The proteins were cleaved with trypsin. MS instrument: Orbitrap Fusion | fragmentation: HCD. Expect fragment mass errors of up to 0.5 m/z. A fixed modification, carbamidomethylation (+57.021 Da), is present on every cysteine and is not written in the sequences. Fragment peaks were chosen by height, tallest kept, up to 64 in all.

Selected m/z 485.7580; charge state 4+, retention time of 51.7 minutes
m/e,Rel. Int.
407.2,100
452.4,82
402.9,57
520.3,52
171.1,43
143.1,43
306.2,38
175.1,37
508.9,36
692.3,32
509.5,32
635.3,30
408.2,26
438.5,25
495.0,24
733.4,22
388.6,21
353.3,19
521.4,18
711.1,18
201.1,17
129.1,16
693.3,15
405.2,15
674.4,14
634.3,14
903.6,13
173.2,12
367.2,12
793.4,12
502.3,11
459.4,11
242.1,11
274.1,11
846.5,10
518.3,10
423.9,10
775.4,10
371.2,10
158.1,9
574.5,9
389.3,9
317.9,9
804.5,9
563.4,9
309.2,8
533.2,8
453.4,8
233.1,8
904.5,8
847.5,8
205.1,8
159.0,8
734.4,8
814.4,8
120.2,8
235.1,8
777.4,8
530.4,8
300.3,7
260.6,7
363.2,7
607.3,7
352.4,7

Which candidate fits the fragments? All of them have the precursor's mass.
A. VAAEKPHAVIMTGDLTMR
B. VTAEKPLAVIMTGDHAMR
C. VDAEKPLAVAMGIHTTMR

The peptide is VAAEKPHAVIMTGDLTMR (A). b and y ions matched in the spectrum: 21 for A, 5 for B and 6 for C.

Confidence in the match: very strong
Peaks accounted for:
* 143.1 = a(2)
* 158.1 = y(1)-NH3
* 171.1 = b(2)
* 175.1 = y(1)
* 242.1 = b(3)
* 260.6 = y(4)++
* 306.2 = y(2)
* 353.3 = b(4)-H2O
* 367.2 = b(7)++
* 371.2 = b(4)
* 402.9 = b(8)++
* 407.2 = y(3)
* 408.2 = y(3) M+1
* 452.4 = b(9)++
* 502.3 = y(4)-H2O
* 508.9 = b(10)++
* 520.3 = y(4)
* 521.4 = y(4) M+1
* 574.5 = b(11)++
* 635.3 = y(5)
* 692.3 = y(6)
* 693.3 = y(6) M+1
* 711.1 = b(14)++
* 733.4 = b(7)
* 734.4 = b(7) M+1
* 775.4 = y(7)-H2O
* 793.4 = y(7)
* 804.5 = b(8)
* 903.6 = b(9)
* 904.5 = b(9) M+1